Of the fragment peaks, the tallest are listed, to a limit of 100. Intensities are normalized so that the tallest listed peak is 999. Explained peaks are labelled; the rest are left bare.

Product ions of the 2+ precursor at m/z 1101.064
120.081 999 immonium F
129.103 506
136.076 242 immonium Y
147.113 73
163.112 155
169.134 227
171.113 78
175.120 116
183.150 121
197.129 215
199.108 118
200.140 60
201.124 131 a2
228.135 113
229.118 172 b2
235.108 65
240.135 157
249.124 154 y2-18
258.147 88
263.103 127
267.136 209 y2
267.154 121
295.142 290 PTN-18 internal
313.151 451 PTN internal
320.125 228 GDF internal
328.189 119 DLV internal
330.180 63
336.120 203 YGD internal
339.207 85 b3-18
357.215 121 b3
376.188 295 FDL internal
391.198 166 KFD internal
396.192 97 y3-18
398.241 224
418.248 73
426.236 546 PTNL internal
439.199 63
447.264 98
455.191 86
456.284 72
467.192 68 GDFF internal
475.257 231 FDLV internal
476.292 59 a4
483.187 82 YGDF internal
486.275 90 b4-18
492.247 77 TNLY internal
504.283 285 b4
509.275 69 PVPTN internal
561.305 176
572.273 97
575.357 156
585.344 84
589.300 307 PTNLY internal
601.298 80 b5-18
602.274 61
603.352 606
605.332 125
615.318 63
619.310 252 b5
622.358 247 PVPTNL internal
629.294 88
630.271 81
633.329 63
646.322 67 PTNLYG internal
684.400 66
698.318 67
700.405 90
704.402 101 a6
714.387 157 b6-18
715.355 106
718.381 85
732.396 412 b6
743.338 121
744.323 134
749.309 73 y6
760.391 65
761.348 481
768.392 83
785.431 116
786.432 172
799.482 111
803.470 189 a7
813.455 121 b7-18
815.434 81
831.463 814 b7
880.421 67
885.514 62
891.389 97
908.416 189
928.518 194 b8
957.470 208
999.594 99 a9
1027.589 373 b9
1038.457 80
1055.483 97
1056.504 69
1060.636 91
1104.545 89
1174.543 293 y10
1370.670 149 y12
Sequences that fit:
- VEKFDLVPVPTNLYGDFFT (prob. 99%)
PTMs: none
Molecular formula: C106H153N21O30
Explained intensity: 56%
Specificity: one end was not made by the enzyme

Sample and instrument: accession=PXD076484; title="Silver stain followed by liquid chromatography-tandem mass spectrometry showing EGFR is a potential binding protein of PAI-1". Sample: Homo sapiens. Recorded for this sample: strain: Panc-1; material: pancreatic ductal adenocarcinoma cells; treatment: pull-down with bait Flag-PAI-1; extract: anti-Flag immunoprecipitate. Peptides were produced with trypsin as the protease. Fragmentation was carried out by HCD, with Q Exactive Plus as the instrument.